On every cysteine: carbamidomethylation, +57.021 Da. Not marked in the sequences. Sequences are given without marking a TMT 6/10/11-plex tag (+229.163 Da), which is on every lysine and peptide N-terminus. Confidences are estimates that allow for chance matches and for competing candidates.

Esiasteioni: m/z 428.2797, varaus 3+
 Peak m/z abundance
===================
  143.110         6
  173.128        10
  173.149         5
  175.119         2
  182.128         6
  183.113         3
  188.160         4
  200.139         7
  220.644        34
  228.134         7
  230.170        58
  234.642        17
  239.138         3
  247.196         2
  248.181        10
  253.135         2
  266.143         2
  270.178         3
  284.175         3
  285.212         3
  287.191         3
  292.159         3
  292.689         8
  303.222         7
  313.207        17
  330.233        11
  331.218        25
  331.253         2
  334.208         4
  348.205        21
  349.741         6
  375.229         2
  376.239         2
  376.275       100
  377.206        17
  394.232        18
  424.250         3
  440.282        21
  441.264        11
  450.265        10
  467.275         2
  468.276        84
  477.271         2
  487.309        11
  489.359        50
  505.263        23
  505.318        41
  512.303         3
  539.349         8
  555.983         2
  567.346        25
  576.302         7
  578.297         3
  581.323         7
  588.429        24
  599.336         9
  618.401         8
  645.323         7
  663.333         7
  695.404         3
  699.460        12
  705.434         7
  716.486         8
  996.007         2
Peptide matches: {"THVQVIK": 0.99}
Modifications: only the fixed ones
Chemical formula: C53[13C]8H105N13[15N]2O14
Theoretical neutral mass: 1281.8175 Da
Precursor mass error: -0.1 ppm
Share of listed intensity explained: 59%
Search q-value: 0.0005
Source protein: Histone deacetylase 7 (HDAC7, Q8WUI4)
Neutral mass: 1281.817 Da
Peak annotations: 376.275 y1, 489.359 y2, 588.429 y3, 716.486 y4, 331.218 b1, 468.276 b2, 234.642 b2++, 567.346 b3, 284.175 b3++, 695.404 b4, 348.205 b4++, 699.460 y4-NH3, 450.265 b2-H2O, 303.222 a1, 440.282 a2, 539.349 a3, 200.139 internal VQ-CO, 228.134 internal VQ, 230.170 cleaved tag
Likely interfering peptide: M[+15.9949]QASIEK, 3+, precursor 427.58. Ions: 505.263 b2, 505.318 y2, 576.302 b3, 618.401 y3, 663.333 b4, 705.434 y4

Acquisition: The sample under study is from Homo sapiens. Conditions of this sample: material: lung tissue; clinical group: never-smoker lung adenocarcinoma without EGFR or ALK alteration; extract: tryptic peptides, high-pH reversed-phase fraction, global proteome; fraction: 12. Protein cleavage by trypsin. The instrument was Q Exactive, and the fragmentation method was HCD.